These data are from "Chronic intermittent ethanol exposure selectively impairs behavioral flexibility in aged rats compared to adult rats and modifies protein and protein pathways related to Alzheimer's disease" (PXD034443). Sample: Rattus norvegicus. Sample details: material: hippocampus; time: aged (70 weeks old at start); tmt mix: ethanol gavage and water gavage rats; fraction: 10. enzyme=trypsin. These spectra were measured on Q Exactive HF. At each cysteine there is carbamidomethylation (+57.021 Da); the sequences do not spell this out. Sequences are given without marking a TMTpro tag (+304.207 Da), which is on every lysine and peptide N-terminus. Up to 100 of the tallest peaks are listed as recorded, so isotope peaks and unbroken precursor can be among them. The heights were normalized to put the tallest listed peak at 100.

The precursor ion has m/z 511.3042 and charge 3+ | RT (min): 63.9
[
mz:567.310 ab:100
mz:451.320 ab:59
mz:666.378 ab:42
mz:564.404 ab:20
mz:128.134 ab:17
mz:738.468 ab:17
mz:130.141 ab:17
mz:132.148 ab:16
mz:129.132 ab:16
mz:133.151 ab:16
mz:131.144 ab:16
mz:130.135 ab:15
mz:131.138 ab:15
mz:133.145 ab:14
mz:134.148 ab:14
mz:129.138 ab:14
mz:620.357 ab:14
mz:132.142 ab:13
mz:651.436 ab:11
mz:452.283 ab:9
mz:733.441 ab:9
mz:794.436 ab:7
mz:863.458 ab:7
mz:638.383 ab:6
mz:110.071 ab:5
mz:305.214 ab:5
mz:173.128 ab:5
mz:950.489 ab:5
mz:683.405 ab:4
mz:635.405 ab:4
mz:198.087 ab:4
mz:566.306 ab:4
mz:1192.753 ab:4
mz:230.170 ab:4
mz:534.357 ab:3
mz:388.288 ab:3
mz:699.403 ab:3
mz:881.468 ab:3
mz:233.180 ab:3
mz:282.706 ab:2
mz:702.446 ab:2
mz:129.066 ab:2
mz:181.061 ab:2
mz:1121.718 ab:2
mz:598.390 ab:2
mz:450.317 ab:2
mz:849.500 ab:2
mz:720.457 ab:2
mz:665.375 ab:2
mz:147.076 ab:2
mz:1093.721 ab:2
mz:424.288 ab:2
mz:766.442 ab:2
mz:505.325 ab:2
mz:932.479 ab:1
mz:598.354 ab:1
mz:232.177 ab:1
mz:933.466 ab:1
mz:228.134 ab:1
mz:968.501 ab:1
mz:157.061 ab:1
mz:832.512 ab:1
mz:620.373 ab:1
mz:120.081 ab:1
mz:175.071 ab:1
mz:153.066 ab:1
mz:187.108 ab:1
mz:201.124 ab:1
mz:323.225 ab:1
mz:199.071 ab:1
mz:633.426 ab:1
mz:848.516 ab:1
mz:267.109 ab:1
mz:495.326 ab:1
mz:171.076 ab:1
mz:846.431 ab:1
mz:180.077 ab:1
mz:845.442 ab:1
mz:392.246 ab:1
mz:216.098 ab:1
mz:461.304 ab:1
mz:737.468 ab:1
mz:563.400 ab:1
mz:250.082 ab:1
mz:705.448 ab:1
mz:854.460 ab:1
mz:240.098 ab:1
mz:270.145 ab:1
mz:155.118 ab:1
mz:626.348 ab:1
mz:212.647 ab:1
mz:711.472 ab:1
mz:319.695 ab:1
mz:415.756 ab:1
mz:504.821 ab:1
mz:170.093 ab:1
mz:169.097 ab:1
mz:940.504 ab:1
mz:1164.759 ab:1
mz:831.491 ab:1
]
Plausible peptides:
1. FDVQSSLK (confidence 99%)
PTMs: only the fixed ones; Calculated mass: 1530.8903 Da; Precursor error: +0.3 ppm; Intensity explained: 82%; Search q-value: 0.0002; Protein: Tripeptidyl-peptidase 2 (Tpp2, Q64560); Organism: Rattus norvegicus
What each peak is: 451.320 [y(1)]; 564.404 [y(2)]; 282.706 [y(2)(2+)]; 651.436 [y(3)]; 738.468 [y(4)]; 452.283 [b(1)]; 567.310 [b(2)]; 666.378 [b(3)]; 794.436 [b(4)]; 881.468 [b(5)]; 968.501 [b(6)]; 633.426 [y(3)-H2O]; 720.457 [y(4)-H2O]; 848.516 [y(5)-H2O]; 849.500 [y(5)-NH3]; 863.458 [b(5)-H2O]; 950.489 [b(6)-H2O]; 424.288 [a(1)]; 638.383 [a(3)]; 766.442 [a(4)]; 940.504 [a(6)]; 147.076 [internal-SS-CO]; 157.061 [internal-SS-H2O]; 173.128 [internal-SL-CO]; 175.071 [internal-SS]; 198.087 [internal-QS-H2O]; 201.124 [internal-SL]; 216.098 [internal-QS]; 228.134 [internal-VQ]; 120.081 [imm. F]; 305.214 [tag ion]; 128.134 [reporter ion]; 129.132 [reporter ion]; 129.138 [reporter ion]; 130.135 [reporter ion]; 130.141 [reporter ion]; 131.138 [reporter ion]; 131.144 [reporter ion]; 132.142 [reporter ion]; 132.148 [reporter ion]; 133.145 [reporter ion]; 133.151 [reporter ion]; 134.148 [reporter ion]